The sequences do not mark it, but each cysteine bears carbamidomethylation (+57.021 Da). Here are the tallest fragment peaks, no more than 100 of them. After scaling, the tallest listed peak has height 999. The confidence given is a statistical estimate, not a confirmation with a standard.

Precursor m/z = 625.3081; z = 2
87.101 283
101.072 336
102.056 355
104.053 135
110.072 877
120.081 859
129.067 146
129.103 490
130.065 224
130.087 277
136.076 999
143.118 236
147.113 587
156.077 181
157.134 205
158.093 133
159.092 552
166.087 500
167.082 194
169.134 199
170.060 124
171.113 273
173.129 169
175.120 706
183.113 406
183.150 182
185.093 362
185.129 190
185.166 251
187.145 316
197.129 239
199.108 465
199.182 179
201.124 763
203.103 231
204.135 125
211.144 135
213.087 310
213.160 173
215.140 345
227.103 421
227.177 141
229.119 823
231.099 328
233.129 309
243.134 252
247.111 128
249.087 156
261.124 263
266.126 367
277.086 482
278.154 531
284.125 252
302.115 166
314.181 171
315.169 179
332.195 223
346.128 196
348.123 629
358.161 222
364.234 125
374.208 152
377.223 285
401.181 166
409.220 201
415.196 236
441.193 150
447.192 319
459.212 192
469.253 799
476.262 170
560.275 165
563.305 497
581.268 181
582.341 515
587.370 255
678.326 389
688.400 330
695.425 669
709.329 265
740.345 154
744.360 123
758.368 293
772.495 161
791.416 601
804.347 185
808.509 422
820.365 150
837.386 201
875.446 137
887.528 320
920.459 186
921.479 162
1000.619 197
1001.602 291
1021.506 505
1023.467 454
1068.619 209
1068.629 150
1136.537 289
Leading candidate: IDTEIDWVMK - firm, 99%
Elemental formula: C56H88N12O18S
Bonds covered: 9 of 9
Protein: Pup--protein ligase (pafA, A0ABY3Z9S6)
Protein positions: 322-331
Organism: Streptomyces rimosus
Fragment assignments: imm(E) = 102.056 | imm(M) = 104.053 | y1-H2O = 129.103 | y1-NH3 = 130.087 | y1 = 147.113 | imm(W) = 159.092 | a2 = 201.124 | b2 = 229.119 | y2-NH3 = 261.124 | y2 = 278.154 | internal DTE = 346.128 | internal EID = 358.161 | y3 = 377.223 | internal DWV = 401.181 | internal IDW = 415.196 | b4 = 459.212 | y4 = 563.305 | y5 = 678.326 | y6 = 791.416 | y7 = 920.459 | y8 = 1021.506 | y9 = 1136.537

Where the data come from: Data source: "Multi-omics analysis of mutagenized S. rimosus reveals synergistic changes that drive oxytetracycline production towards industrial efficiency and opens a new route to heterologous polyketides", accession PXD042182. Organism of origin: Streptomyces rimosus subsp. rimosus. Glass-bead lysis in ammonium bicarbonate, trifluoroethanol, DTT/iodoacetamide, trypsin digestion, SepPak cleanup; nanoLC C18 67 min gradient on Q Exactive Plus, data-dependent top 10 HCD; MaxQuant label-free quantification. The proteins underwent trypsin digestion. Processing: isotope clusters collapsed and converted to charge 1; other peaks left as measured.